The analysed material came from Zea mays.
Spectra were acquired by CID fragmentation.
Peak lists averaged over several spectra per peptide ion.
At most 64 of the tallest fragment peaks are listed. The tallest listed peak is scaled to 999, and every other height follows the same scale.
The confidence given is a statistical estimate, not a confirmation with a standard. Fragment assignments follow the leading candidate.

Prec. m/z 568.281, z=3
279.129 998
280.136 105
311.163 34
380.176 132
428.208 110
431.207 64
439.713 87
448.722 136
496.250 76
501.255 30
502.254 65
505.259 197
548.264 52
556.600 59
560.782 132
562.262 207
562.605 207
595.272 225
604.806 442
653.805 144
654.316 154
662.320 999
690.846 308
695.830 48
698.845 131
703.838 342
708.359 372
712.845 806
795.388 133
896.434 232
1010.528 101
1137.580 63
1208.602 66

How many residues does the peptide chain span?
The peptide has 15 residues.

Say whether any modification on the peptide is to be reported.
No, none to report.

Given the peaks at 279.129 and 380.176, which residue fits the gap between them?
The gap comes to 101.047. The residue that fits is threonine (T), residue mass 101.048.

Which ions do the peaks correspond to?
* 279.129 = y(2)
* 280.136 = y(2) isotope
* 311.163 = b(3)-18
* 380.176 = y(3)
* 428.208 = LQAD internal
* 439.713 = b(8)-18(2+)
* 448.722 = b(8)(2+)
* 496.250 = b(9)-18(2+)
* 505.259 = b(9)(2+)
* 560.782 = b(10)-17(2+)
* 562.262 = parent-18(3+)
* 562.605 = parent-17(3+)
* 595.272 = b(5)
* 604.806 = b(11)(2+)
* 653.805 = b(12)-17(2+)
* 654.316 = b(12)-17(2+) isotope
* 662.320 = b(12)(2+)
* 703.838 = b(13)-18(2+)
* 708.359 = b(6)
* 712.845 = b(13)(2+)
* 795.388 = b(7)
* 896.434 = b(8)
* 1137.580 = b(10)
* 1208.602 = b(11)

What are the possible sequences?
KAEEHLSTLQADTPY
Confidence: 0.99
Next best: none in contention

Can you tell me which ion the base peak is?
m/z 662.320 is b(12)(2+): the first 12 residues (KAEEHLSTLQAD), charge 2+.

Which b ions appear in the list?
b5, b6, b7, b8, b9, b10, b11, b12 and b13.

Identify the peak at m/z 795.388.
At m/z 795.388 the ion is b(7), which denotes the first 7 residues (KAEEHLS), charge 1+.

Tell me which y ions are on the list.
y2 and y3.